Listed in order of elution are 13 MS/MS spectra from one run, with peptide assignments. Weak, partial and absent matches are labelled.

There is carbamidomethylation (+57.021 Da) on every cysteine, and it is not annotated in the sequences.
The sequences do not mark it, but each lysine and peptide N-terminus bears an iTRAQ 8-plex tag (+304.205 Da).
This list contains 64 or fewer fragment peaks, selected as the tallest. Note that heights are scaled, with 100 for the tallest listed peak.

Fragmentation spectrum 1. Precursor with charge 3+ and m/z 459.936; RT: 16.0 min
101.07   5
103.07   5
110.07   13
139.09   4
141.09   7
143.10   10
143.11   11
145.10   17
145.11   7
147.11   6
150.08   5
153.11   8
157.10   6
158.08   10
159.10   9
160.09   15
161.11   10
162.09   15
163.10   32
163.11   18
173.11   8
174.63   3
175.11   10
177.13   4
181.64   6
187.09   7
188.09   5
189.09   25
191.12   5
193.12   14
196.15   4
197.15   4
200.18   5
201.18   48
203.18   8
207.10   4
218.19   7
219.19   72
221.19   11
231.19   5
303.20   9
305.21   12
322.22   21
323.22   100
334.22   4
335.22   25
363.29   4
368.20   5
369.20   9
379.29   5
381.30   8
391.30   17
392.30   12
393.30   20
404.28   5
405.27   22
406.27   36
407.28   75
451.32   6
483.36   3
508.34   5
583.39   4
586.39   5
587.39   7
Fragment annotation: no assignments
Best candidate: unassigned
Observed mass: 1376.786 Da

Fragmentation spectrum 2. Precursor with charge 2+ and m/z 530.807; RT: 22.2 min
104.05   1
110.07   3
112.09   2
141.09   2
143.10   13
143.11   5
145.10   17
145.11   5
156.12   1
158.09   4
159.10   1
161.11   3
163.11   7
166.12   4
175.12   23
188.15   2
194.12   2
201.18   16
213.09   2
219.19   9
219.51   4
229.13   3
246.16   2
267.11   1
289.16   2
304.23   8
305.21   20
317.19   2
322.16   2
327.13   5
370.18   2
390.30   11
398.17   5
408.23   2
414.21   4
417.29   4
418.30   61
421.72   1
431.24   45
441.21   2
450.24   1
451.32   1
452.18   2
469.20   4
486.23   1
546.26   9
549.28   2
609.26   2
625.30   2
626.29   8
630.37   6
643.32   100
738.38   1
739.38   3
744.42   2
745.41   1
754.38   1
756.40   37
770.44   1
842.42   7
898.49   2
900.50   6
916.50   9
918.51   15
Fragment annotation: 643.32 is y(6) | 418.30 is b(1) | 431.24 is y(4) | 175.12 is y(1) | 305.21 is cleaved tag | 390.30 is a(1) | 546.26 is y(5) | 626.29 is y(6)-NH3 | 630.37 is b(3) | 327.13 is internal-PDN | 398.17 is internal-PDNA | 158.09 is y(1)-NH3 | 469.20 is internal-PDNAA | 414.21 is y(4)-NH3 | 229.13 is y(2)-NH3 | 744.42 is b(4) | 246.16 is y(2) | 317.19 is y(3) | 112.09 is Imm-R-NH3 | 322.16 is y(6)++ | 625.30 is y(6)-H2O | 213.09 is internal-PD
Best candidate: IPDNAAR - probable, 95%
Monoisotopic mass: 1059.5980 Da
Share of listed intensity explained: 60%
Observed mass: 1059.599 Da
Order not fixed by the main ion series: none

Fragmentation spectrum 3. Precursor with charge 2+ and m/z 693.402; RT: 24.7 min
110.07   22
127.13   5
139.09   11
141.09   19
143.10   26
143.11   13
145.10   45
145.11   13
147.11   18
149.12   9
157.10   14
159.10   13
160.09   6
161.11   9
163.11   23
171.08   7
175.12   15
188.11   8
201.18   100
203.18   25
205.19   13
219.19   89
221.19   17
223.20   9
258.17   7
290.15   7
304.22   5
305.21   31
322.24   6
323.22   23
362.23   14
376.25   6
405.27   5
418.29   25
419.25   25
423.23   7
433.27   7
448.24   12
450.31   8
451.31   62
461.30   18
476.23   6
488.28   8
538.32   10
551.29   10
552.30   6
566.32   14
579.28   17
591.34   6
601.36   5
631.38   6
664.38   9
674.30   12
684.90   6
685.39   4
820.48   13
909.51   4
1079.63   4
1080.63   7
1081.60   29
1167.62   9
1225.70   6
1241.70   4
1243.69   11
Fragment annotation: no assignments
Best candidate: no reliable match
Observed mass: 1384.789 Da

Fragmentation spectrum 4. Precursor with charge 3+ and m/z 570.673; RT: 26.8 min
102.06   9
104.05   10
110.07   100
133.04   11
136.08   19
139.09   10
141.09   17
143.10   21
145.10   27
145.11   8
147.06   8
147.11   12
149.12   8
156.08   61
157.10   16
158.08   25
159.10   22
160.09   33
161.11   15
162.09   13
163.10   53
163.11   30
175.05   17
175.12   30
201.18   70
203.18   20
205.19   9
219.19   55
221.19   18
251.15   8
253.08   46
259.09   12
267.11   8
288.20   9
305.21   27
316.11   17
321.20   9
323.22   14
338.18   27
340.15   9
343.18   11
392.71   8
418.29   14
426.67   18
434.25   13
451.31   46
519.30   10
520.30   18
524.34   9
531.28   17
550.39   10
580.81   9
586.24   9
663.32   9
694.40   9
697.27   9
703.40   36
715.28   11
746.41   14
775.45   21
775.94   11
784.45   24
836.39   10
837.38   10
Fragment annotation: 451.31 is y(1) | 305.21 is cleaved tag | 520.30 is a(2) | 531.28 is b(6)++ | 434.25 is b(1) | 550.39 is y(2) | 524.34 is y(6)++ | 580.81 is b(7)++ | 102.06 is Imm-E | 663.32 is b(3)
Best candidate: ENDRLEVVK - uncertain, 60%
Observed mass: 1708.997 Da

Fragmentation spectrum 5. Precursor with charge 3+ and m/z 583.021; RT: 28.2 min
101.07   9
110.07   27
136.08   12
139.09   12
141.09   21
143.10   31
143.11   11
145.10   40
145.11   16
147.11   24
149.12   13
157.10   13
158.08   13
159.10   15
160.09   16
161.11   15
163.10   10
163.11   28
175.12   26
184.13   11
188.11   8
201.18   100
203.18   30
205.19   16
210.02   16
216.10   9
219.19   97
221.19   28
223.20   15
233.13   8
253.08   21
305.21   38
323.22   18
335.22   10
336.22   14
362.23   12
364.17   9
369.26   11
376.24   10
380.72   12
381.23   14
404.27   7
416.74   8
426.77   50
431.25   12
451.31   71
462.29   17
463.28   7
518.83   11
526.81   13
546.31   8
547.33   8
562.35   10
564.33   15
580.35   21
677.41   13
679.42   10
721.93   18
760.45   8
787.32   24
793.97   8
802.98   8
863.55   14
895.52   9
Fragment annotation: no assignments
Best candidate: not identified
Observed mass: 1746.041 Da

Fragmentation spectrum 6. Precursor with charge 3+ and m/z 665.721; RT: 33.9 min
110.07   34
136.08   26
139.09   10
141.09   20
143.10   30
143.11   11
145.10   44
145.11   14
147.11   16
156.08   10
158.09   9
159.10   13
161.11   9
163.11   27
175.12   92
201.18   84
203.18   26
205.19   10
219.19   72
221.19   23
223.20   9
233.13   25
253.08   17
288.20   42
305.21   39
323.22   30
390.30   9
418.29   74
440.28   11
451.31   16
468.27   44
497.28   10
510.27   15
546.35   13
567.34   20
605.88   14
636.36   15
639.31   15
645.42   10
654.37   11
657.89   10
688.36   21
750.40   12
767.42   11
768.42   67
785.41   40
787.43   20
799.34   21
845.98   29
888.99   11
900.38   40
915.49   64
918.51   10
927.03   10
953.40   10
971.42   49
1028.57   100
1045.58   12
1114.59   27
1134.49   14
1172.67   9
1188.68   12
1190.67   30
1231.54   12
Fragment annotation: 175.12 is y(1) | 418.29 is b(1) | 785.41 is y(7) | 688.36 is y(6) | 605.88 is b(5)++ | 390.30 is a(1) | 158.09 is y(1)-NH3
Best candidate: LCTVKPAVEVDR - favoured, 70%
Observed mass: 1994.141 Da

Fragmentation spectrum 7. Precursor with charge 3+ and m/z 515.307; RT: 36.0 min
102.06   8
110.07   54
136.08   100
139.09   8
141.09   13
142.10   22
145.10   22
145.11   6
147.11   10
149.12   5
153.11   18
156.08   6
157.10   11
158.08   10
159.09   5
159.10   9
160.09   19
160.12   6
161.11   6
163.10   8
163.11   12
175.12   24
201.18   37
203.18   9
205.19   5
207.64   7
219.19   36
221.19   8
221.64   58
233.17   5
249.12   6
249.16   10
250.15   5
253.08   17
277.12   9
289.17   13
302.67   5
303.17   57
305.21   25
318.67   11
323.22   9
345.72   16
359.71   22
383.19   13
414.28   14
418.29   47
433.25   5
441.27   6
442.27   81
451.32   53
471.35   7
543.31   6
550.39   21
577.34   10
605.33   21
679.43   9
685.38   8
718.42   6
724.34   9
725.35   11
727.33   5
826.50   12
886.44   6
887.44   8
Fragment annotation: 451.32 is y(1) | 605.33 is b(2) | 826.50 is y(4) | 577.34 is a(2) | 679.43 is y(3) | 102.06 is Imm-E | 718.42 is b(3) | 159.09 is Imm-W
Best candidate: NWLFVEK - uncertain, 50%
Observed mass: 1542.899 Da

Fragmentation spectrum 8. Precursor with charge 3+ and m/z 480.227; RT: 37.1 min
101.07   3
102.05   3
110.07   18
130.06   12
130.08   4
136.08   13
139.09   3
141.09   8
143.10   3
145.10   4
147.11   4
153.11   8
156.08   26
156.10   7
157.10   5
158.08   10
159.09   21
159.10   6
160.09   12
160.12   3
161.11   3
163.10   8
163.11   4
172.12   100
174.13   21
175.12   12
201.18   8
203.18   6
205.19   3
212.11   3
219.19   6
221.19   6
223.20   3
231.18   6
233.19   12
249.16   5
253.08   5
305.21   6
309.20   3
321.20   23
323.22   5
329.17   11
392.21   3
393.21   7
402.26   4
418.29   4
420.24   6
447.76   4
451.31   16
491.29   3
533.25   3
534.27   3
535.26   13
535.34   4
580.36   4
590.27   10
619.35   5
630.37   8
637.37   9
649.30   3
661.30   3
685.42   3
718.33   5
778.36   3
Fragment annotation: 159.09 is Imm-W | 535.26 is b(2) | 175.12 is y(1) | 590.27 is y(5) | 420.24 is b(1) | 718.33 is y(7) | 778.36 is b(4) | 533.25 is y(4) | 661.30 is y(6)
Best candidate: DDWGAGGWDR - probable, 90%
Monoisotopic mass: 1437.6580 Da
Share of listed intensity explained: 14%
Observed mass: 1437.659 Da
Order not fixed by the main ion series: G7-D9

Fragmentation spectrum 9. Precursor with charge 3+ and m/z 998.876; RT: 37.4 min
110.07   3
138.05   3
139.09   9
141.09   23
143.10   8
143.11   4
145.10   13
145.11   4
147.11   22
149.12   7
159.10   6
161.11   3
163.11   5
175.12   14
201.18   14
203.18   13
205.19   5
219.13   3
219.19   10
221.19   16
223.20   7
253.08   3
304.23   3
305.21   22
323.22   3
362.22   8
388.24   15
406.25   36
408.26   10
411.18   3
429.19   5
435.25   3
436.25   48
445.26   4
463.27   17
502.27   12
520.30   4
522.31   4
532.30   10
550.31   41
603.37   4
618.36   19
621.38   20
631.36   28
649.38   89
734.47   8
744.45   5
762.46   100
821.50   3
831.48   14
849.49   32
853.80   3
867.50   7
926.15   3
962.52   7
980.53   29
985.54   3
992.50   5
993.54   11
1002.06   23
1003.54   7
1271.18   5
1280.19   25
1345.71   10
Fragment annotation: 436.25 is b(1) | 1280.19 is y(21)++ | 1002.06 is y(15)++ | 618.36 is y(6) | 175.12 is y(1) | 502.27 is y(9)++ | 993.54 is y(15)-NH3++ | 408.26 is a(1) | 992.50 is b(7) | 1271.18 is y(21)-H2O++
Best candidate: MPSGSLDKPLIEDNRDGTVSVR - uncertain, 60%
Observed mass: 2993.606 Da

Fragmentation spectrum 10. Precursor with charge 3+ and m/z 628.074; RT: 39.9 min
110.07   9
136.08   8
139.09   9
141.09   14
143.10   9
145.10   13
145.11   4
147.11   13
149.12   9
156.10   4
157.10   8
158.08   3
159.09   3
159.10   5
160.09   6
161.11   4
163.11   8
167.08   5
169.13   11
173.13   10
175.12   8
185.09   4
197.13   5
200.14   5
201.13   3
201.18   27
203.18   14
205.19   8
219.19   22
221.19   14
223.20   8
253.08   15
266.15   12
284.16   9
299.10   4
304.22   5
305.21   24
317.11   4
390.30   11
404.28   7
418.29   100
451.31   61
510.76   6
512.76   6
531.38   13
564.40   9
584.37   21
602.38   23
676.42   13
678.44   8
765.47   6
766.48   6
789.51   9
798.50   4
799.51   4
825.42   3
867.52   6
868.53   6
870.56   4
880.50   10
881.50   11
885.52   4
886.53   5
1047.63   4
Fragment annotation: 418.29 is b(1) | 451.31 is y(1) | 531.38 is b(2) | 676.42 is y(6)++ | 390.30 is a(1) | 870.56 is b(5)
Best candidate: LLPELEKK - uncertain, 45%
Observed mass: 1881.200 Da

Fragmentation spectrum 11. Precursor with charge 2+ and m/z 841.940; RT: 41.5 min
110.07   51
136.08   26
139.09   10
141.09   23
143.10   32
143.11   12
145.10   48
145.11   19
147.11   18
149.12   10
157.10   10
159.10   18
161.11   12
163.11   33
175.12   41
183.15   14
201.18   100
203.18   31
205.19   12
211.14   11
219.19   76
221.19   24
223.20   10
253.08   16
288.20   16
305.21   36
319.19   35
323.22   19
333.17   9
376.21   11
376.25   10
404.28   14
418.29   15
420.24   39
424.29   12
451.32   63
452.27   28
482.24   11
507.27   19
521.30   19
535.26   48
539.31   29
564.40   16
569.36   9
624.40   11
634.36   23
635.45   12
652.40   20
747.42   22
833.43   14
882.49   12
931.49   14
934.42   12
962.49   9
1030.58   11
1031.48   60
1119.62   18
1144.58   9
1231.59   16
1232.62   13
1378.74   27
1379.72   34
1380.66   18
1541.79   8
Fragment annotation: 1031.48 is y(9) | 175.12 is y(1) | 539.31 is b(2) | 452.27 is b(1) | 136.08 is Imm-Y | 652.40 is b(3) | 521.30 is b(2)-H2O | 1231.59 is y(11) | 833.43 is prec-NH3++ | 424.29 is a(1) | 934.42 is y(8) | 482.24 is y(4) | 624.40 is a(3) | 1144.58 is y(10)
Best candidate: FSLPPPEESYGR - favoured, 80%
Observed mass: 1681.865 Da

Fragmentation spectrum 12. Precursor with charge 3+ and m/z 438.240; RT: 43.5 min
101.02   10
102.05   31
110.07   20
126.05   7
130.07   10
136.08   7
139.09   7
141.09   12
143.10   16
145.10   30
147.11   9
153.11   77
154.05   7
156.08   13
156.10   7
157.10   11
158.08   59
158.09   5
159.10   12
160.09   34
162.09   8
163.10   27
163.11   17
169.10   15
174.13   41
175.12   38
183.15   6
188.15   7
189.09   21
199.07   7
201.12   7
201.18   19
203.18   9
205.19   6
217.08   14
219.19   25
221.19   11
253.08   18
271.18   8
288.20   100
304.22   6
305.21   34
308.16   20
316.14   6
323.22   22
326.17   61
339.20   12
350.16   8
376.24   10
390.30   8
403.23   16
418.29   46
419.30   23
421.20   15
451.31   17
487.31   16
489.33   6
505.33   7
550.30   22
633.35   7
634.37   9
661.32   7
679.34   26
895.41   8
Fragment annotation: 288.20 is y(2) | 418.29 is b(1) | 175.12 is y(1) | 305.21 is cleaved tag | 102.05 is Imm-E | 679.34 is y(5) | 550.30 is y(4) | 403.23 is y(3) | 487.31 is b(2)-H2O | 634.37 is b(3) | 390.30 is a(1) | 895.41 is y(7) | 271.18 is y(2)-NH3 | 505.33 is b(2) | 661.32 is y(5)-H2O | 158.09 is y(1)-NH3
Best candidate: LSEEFDLR - secure, 98%
Monoisotopic mass: 1311.6977 Da
Share of listed intensity explained: 32%
Observed mass: 1311.698 Da
Order not fixed by the main ion series: none

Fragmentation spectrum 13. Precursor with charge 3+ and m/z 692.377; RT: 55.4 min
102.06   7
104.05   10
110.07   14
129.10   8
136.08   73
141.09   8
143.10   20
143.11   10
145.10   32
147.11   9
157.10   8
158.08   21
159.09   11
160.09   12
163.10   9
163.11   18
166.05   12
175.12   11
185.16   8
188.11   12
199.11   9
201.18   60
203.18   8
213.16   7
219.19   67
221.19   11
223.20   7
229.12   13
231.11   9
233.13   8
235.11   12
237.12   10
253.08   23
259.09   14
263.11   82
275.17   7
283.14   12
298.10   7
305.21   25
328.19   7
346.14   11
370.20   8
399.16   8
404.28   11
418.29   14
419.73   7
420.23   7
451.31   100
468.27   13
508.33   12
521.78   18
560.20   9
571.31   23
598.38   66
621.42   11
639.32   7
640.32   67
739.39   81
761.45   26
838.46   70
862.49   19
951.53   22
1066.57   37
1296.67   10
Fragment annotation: 451.31 is y(1) | 739.39 is b(4) | 136.08 is Imm-Y | 838.46 is b(5) | 640.32 is b(3) | 598.38 is y(2) | 1066.57 is b(7) | 761.45 is y(3) | 862.49 is y(4) | 229.12 is internal-LD | 468.27 is b(1) | 1296.67 is b(9)-H2O | 185.16 is internal-VL-CO | 328.19 is internal-VLD | 213.16 is internal-VL
Best candidate: YGDVVLDFTYFK - secure, 99%
Monoisotopic mass: 2074.1237 Da
Share of listed intensity explained: 44%
Observed mass: 2074.109 Da
Order not fixed by the main ion series: G2-D3, L6-D7

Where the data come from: The material is from Penaeus vannamei. Experimental condition: material: hepatopancreas; treatment: white spot syndrome virus infection; time: 12 h post infection. The protease used was trypsin. Instrument: Q Exactive HF.